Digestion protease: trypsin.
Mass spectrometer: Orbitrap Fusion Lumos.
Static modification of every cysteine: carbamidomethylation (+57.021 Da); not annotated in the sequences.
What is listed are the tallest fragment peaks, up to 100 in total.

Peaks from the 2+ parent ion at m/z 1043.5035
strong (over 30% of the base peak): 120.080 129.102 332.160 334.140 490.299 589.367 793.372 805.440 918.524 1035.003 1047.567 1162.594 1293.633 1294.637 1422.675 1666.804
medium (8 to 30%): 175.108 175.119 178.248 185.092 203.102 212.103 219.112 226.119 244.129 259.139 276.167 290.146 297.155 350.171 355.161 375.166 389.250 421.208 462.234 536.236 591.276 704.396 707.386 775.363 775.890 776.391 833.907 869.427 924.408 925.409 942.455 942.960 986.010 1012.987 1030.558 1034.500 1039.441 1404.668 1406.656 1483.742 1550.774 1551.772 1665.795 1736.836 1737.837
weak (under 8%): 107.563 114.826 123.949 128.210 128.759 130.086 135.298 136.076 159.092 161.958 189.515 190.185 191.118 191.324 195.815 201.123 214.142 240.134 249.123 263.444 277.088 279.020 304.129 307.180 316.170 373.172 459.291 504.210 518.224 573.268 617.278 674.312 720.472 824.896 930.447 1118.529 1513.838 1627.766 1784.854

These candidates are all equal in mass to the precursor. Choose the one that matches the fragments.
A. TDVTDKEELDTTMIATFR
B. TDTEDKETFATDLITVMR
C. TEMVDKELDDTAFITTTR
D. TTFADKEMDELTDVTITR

Which one? D, TTFADKEMDELTDVTITR. Tally of matched b and y ions: 1 for A, 1 for B, 2 for C and 24 for D.

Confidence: 99%
Peaks accounted for:
mz,ion
1422.675,y12
1294.637,y11 M+1
1293.633,y11
1162.594,y10
589.367,y5
1047.567,y9
332.160,b3-H2O
805.440,y7
120.080,immonium F
918.524,y8
1666.804,y14 M+1
334.140,internal FAD
793.372,b7
490.299,y4
1551.772,y13 M+1
175.119,y1
203.102,b2
1665.795,y14
1550.774,y13
276.167,y2
942.960,y16^2 M+1
1737.837,y15 M+1
244.129,internal DK
350.171,b3
1404.668,y12-H2O
776.391,y13^2 M+1
704.396,y6
775.890,y13^2
185.092,b2-H2O
536.236,b5
175.108,a2
775.363,b7-H2O
355.161,internal DKE-H2O
942.455,y16^2
1736.836,y15
462.234,internal FADK
259.139,y2-NH3
389.250,y3
1039.441,b9
1034.500,precursor-H2O^2
421.208,b4
219.112,internal FA
924.408,b8
518.224,b5-H2O
824.896,y14-NH3^2
504.210,internal DKEM
373.172,internal DKE
201.123,internal VT
249.123,internal TF
191.118,internal FA-CO